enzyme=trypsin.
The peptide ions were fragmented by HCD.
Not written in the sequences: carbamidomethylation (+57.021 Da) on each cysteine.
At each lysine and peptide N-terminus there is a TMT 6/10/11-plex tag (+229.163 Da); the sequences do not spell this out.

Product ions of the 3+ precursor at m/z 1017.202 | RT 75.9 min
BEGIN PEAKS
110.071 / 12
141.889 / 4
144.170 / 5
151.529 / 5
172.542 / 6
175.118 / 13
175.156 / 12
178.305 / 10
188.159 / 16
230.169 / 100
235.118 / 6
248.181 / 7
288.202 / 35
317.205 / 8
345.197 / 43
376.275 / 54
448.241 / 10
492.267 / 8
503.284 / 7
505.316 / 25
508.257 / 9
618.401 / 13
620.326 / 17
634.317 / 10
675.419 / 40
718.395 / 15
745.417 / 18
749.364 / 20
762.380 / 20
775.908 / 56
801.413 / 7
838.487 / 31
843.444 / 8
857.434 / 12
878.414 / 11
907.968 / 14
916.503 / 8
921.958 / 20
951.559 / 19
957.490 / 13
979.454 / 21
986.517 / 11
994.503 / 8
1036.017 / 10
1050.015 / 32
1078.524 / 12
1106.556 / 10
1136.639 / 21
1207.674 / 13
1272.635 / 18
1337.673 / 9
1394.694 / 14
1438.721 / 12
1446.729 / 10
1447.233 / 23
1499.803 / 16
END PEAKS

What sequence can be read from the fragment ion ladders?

The precursor at m/z 1017.202 with charge 3+ has a neutral mass of 3048.584 Da.

y fragments, read from the C-terminus, starting with one water and one proton (19.018):
y1 376.275: +357.257 = K(+229.16)
y2 505.316: +129.041 = E
y3 618.401: +113.085 = L/I
y4 675.419: +57.018 = G
y5 838.487: +163.068 = Y
y6 951.559: +113.072 = L/I
y8 1136.639: +185.080 = a gap consistent with A + N, or G + Q
y9 1207.674: +71.035 = A
Delta (MH+ - last y): 1841.92 = an unread stretch

b series read N-terminus first; origin at a proton (1.007):
b1 345.197: +344.190 = D with the terminal +229.16
b2 492.267: +147.070 = F
b3 620.326: +128.059 = Q
b4 749.364: +129.038 = E
b5 878.414: +129.050 = E
b6 979.454: +101.040 = T
b7 1078.524: +99.070 = V

b 1078.524 plus y 1207.674 differs from the neutral mass plus two protons by 764.40 = an unread stretch

That gives DFQEETV[764.40]A[185.080]LYGLEK; these steps do not settle the rest. I and L are not distinguished.

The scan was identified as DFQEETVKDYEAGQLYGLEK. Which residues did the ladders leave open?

764.40 Da is K[+229.1629]DYE, whose residues add up to 764.391.
185.080 Da is GQ, whose residues add up to 185.080.
The peptide's calculated mass is 3048.590 Da.

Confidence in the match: 99%
Ion assignments:
230.169,tag ion
317.205,a1
345.197,b1
376.275,y1
492.267,b2
505.316,y2
618.401,y3
620.326,b3
675.419,y4
718.395,b8++
749.364,b4
775.908,b9++
838.487,y5
857.434,b10++
878.414,b5
921.958,b11++
951.559,y6
957.490,b12++
979.454,b6
1050.015,b14++
1078.524,b7
1106.556,b15++
1136.639,y8
1207.674,y9
1337.673,b19++
1499.803,y11